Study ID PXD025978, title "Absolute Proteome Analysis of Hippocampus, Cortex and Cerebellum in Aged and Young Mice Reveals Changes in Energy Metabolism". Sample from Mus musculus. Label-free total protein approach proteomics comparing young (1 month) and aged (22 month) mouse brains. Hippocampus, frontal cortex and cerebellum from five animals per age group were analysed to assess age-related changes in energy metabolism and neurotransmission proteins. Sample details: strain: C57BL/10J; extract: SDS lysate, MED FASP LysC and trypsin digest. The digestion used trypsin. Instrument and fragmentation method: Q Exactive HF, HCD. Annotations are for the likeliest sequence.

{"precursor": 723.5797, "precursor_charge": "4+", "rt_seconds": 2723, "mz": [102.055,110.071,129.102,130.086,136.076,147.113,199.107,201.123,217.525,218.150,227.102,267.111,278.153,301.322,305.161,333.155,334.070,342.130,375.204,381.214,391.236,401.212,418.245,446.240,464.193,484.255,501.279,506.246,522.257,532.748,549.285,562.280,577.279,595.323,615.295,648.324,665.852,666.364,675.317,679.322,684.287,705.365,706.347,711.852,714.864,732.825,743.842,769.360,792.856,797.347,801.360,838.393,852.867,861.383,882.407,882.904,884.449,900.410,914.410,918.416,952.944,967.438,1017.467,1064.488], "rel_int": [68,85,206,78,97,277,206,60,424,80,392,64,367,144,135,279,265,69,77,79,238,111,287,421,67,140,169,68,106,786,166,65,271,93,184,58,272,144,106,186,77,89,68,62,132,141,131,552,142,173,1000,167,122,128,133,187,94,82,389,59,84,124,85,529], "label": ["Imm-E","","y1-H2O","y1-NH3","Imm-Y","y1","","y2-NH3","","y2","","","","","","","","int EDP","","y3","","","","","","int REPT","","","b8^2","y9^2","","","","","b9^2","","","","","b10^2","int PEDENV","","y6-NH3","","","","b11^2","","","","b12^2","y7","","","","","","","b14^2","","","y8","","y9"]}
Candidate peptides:
  RQREPTM(+15.99)QWQEDPEPEDENVYAK, 0.99
Modified residues: oxidation on M7 | Elemental formula: C122H183N35O45S | Theoretical neutral mass: 2890.2828 Da | Precursor error: +2.4 ppm | Share of listed intensity explained: 40% | Bonds covered: 11 of 22 | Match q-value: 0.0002 | Source protein: NADH dehydrogenase [ubiquinone] 1 beta subcomplex subunit 11, mitochondrial (Ndufb11, O09111) | Residues: 45-67